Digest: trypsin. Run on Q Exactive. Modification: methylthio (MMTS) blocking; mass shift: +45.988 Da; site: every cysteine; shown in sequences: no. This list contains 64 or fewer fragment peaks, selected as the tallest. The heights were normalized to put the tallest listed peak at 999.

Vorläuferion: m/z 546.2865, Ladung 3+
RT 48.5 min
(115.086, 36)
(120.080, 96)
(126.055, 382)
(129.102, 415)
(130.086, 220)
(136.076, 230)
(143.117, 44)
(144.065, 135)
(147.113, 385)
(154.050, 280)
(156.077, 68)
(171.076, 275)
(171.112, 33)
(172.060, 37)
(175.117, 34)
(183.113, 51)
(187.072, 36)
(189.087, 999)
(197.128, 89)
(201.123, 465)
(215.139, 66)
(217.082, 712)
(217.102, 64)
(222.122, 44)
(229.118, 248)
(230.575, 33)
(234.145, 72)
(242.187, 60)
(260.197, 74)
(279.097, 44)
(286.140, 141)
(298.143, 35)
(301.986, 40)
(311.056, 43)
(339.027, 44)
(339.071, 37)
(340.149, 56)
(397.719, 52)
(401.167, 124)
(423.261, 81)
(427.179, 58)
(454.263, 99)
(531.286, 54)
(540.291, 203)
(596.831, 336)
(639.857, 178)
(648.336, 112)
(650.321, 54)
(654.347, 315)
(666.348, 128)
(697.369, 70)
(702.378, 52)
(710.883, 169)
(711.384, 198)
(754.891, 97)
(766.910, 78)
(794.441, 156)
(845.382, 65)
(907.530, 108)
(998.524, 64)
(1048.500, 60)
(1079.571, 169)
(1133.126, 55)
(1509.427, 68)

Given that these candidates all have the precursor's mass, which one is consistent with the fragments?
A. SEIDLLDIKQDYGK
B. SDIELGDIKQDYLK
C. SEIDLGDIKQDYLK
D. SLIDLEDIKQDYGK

SEIDLGDIKQDYLK, choice C. The b and y ion matches total 7 for A, 11 for B, 14 for C and 2 for D.

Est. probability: 0.99
Ions assigned: 147.113 [y1]; 260.197 [y2]; 423.261 [y3]; 666.348 [y5]; 794.441 [y6]; 397.719 [y6 2+]; 907.530 [y7]; 454.263 [y7 2+]; 1079.571 [y9]; 540.291 [y9 2+]; 596.831 [y10 2+]; 654.347 [y11 2+]; 710.883 [y12 2+]; 217.082 [b2]; 129.102 [y1-H2O]; 130.086 [y1-NH3]; 242.187 [y2-H2O]; 648.336 [y5-H2O]; 531.286 [y9-H2O 2+]; 702.378 [y12-NH3 2+]; 427.179 [b4-H2O]; 189.087 [a2]; 143.117 [internal-LG-CO]; 171.112 [internal-LG]; 201.123 [internal-ID-CO]; 229.118 [internal-ID]; 279.097 [internal-DY]; 286.140 [internal-DLG]; 401.167 [internal-DLGD]; 136.076 [Y immonium]; 711.384 [y12 2+ isotope]